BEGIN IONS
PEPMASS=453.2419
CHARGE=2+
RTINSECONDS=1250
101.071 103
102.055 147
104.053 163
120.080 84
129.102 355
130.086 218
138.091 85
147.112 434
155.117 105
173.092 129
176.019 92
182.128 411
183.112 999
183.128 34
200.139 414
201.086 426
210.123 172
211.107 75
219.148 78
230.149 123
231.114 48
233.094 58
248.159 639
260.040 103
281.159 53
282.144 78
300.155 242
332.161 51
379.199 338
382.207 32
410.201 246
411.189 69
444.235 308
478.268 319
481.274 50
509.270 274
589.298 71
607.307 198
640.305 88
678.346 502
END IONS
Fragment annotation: a1 = 101.071, immonium E = 102.055, immonium M = 104.053, y1-18 = 129.102, y1-17 = 130.086, y1 = 147.112, internal-AE-28 = 173.092, a2 = 200.139, internal-AE = 201.086, b2-18 = 210.123, b2-17 = 211.107, y2-18 = 230.149, internal-VM = 231.114, internal-MT = 233.094, y2 = 248.159, b3-18 = 281.159, b3-17 = 282.144, internal-VAE = 300.155, internal-VMT = 332.161, y3 = 379.199, b4-18 = 410.201, b4-17 = 411.189, p-18^2+ = 444.235, y4 = 478.268, b5-18 = 509.270, y5-18 = 589.298, y5 = 607.307, b6-18 = 640.305, y6 = 678.346
Candidate: QVAEVMTK
Estimated confidence: 99%
PTMs: none
Formula: C38H68N10O13S
Bonds covered: 6 of 7
Observed mass: 904.469 Da
Order not shown by the fragments: Q1-V2

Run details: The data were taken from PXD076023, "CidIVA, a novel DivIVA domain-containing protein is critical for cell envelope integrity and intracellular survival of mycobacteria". Recorded for this sample: organism: Mycobacterium smegmatis; material: cell lysate immunoprecipitate; treatment: anti-FLAG pull-down; time: 12 h growth. The digesting enzyme was trypsin. Spectra were recorded on orbitrap using HCD fragmentation.